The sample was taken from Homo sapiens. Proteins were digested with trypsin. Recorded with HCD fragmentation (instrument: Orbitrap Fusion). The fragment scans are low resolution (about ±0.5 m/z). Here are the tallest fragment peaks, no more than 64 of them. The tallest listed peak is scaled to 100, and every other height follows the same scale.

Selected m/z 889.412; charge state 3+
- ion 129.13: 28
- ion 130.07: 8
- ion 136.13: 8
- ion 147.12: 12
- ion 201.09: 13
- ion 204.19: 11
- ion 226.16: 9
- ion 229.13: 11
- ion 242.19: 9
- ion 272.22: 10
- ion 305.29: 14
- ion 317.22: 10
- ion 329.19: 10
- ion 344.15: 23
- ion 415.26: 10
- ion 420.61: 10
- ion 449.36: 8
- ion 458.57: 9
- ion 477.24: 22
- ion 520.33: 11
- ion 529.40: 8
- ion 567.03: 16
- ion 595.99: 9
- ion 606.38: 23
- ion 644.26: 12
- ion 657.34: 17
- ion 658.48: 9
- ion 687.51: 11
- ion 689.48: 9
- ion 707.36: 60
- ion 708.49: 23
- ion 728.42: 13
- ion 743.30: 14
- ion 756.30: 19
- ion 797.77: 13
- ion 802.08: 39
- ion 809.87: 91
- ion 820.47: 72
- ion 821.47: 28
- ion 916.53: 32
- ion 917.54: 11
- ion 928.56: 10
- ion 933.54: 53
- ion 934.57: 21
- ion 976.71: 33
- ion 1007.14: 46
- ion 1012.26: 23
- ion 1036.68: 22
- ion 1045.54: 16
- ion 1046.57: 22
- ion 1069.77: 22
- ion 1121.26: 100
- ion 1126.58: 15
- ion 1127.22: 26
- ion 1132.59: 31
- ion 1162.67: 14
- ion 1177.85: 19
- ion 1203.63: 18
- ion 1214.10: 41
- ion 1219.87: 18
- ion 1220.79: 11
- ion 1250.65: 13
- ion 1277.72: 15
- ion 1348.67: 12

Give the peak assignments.
y1 +K = 147.12; y3 +SA = 305.29; y5 +GD = 477.24; y6 +E = 606.38; y7 +T = 707.36; y8 +L = 820.47; y9 +I = 933.54; y10 +L = 1046.57; y12 +CT = 1250.65; y19++ = 976.71; y20++ +A = 1012.26; y21++ +D = 1069.77; y22++ +N = 1126.58; y24++ +DA = 1219.87; b2 +LD = 229.13; b3 +D = 344.15; b4 +A = 415.26; b5 +N = 529.40; b6 +D = 644.26; y1-H2O = 129.13; y9-NH3 = 916.53; b16-H2O++ = 802.08; a2 or y2-NH3 = 201.09; y7 iso1 = 708.49; y8 iso1 = 821.47; y9-NH3 iso1 = 917.54; y9 iso1 = 934.57

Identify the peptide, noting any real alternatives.
1. LDDANDAGGRNSTECTLILTEGDSAK: 0.99

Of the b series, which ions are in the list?
b2, b3, b4, b5 and b6.

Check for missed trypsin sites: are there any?
1, located after R10.